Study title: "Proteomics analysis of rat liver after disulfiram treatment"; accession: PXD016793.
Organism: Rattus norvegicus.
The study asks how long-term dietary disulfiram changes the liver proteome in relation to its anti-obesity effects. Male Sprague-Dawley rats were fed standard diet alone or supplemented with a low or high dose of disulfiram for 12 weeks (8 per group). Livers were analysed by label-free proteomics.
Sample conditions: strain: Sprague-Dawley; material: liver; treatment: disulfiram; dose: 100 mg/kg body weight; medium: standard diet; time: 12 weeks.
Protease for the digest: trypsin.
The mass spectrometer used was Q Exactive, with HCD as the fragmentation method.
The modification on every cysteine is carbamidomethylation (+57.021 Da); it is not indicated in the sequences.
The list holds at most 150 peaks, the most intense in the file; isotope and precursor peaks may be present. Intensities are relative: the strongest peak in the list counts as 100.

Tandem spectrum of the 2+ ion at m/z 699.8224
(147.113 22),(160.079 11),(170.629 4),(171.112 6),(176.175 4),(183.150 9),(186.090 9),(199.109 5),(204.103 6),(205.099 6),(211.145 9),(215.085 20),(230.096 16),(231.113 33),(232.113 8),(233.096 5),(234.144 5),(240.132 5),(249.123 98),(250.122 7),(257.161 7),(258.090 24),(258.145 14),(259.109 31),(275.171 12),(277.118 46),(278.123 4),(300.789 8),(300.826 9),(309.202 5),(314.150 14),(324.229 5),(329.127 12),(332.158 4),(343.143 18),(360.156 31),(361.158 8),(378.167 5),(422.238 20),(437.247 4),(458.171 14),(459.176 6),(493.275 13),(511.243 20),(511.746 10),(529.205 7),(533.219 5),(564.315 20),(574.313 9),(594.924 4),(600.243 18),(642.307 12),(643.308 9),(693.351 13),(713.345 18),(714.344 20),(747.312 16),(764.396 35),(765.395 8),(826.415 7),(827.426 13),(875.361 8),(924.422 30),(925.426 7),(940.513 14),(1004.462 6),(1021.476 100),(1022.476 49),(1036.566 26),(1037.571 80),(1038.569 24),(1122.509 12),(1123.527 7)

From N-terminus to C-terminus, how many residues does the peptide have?
Length: 12 residues.

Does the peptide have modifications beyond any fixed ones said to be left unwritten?
Yes. Modification entry: deamidation on Q7.

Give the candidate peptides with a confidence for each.
EFTPCAQ(+0.98)AAFQK, 0.99

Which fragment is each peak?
[(147.113, "y1"), (275.171, "y2"), (422.238, "y3"), (493.275, "y4"), (564.315, "y5"), (693.351, "y6"), (764.396, "y7"), (924.422, "y8"), (1021.476, "y9"), (511.243, "y9++"), (1122.509, "y10"), (277.118, "b2"), (378.167, "b3"), (257.161, "y2-H2O"), (258.145, "y2-NH3"), (1004.462, "y9-NH3"), (259.109, "b2-H2O"), (360.156, "b3-H2O"), (249.123, "a2"), (171.112, "int(TP-CO)"), (199.109, "int(TP)"), (230.096, "int(PC-CO)"), (258.090, "int(PC)"), (329.127, "int(PCA)"), (458.171, "int(PCAQ(+0.98))"), (529.205, "int(PCAQ(+0.98)A)"), (600.243, "int(PCAQ(+0.98)AA)"), (278.123, "b2 M+1"), (361.158, "b3-H2O M+1"), (459.176, "int(PCAQ(+0.98)) M+1"), (511.746, "y9++ M+1"), (765.395, "y7 M+1"), (925.426, "y8 M+1"), (1022.476, "y9 M+1")]